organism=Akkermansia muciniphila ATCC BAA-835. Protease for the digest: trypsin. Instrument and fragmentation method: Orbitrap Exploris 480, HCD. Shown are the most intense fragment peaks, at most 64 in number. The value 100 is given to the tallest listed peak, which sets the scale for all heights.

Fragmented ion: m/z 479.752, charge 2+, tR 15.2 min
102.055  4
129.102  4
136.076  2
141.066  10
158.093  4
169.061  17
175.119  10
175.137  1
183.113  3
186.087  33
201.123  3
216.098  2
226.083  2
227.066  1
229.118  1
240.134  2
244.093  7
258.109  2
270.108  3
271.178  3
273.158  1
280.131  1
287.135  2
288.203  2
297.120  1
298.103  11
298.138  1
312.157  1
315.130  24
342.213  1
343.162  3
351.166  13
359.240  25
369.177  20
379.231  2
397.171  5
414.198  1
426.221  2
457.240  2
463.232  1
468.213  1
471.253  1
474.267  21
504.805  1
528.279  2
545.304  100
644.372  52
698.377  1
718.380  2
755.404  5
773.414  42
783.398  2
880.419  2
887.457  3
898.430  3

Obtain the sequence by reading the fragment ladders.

From precursor m/z 479.752 and charge 2+, the neutral mass comes to 957.489 Da.

y ions: C-terminus first, starting mass water plus a proton (19.018):
y1 175.119: +156.101 = R
y2 288.203: +113.084 = L/I
y3 359.240: +71.037 = A
y4 474.267: +115.027 = D
y5 545.304: +71.037 = A
y6 644.372: +99.068 = V
y7 773.414: +129.042 = E
y8 887.457: +114.043 = N
End of the y ladder to MH+: 71.04 = A

Start at 1.007 (a proton) and follow the b series from the N-terminus:
b2 186.087: +185.080 = a gap consistent with A + N, or G + Q
b3 315.130: +129.043 = E
b4 414.198: +99.068 = V

Calculated mass 957.488 Da; matched peptide ANEVADAIR. The ladders do not distinguish L from I.

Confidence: 99%
What each peak is: 102.055 = imm E; 158.093 = a2; 169.061 = b2-NH3; 175.119 = y1; 186.087 = b2; 201.123 = internal EV-CO; 216.098 = internal NE-CO; 226.083 = internal NE-H2O; 229.118 = internal EV; 244.093 = internal NE; 258.109 = internal ADA; 271.178 = y2-NH3; 273.158 = y5(2+); 287.135 = a3; 288.203 = y2; 297.120 = b3-H2O; 298.103 = b3-NH3; 315.130 = b3; 342.213 = y3-NH3; 343.162 = internal NEV; 359.240 = y3; 397.171 = b4-NH3; 414.198 = b4; 457.240 = y4-NH3; 468.213 = b5-NH3; 474.267 = y4; 528.279 = y5-NH3; 545.304 = y5; 644.372 = y6; 755.404 = y7-H2O; 773.414 = y7; 887.457 = y8